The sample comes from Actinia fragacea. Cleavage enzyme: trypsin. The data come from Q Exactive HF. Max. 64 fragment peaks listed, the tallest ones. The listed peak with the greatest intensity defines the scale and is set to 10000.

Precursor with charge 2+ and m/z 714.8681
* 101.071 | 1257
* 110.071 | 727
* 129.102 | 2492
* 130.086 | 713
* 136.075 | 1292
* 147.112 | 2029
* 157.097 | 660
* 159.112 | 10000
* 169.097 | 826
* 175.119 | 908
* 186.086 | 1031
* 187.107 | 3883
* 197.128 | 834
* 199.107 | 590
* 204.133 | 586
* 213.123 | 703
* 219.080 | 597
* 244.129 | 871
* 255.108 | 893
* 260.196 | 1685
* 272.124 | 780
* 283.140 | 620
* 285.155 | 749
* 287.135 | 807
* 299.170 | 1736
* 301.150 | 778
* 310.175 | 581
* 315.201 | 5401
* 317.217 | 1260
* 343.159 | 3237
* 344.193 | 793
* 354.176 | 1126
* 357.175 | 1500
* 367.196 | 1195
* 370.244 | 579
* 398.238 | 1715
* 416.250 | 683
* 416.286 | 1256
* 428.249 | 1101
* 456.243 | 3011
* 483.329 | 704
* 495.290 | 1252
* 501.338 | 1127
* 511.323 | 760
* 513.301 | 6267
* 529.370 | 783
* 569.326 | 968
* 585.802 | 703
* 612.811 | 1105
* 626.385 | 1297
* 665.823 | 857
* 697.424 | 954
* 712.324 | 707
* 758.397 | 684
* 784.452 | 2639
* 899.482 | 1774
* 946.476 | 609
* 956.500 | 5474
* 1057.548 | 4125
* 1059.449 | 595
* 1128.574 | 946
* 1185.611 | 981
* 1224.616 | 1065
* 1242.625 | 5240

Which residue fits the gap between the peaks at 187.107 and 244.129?
The match is glycine (G): gap 57.022, residue mass 57.021.

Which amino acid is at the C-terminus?
K (lysine).

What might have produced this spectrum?
* SVGGATGDGTLPTPAK | 0.99

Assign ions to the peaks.
* 129.102 = y1-H2O
* 130.086 = y1-NH3
* 147.112 = y1
* 157.097 = VG internal
* 159.112 = a2
* 169.097 = b2-H2O
* 186.086 = GGA internal
* 187.107 = b2
* 199.107 = PT internal
* 244.129 = b3
* 283.140 = b4-H2O
* 285.155 = VGGA internal
* 287.135 = GGAT internal
* 301.150 = b4
* 315.201 = y3
* 354.176 = b5-H2O
* 367.196 = PTPA internal
* 398.238 = y4-H2O
* 416.250 = y4
* 495.290 = y5-H2O
* 513.301 = y5
* 612.811 = y14-H2O^2+
* 626.385 = y6
* 784.452 = y8
* 899.482 = y9
* 956.500 = y10
* 1057.548 = y11
* 1185.611 = y13
* 1224.616 = y14-H2O
* 1242.625 = y14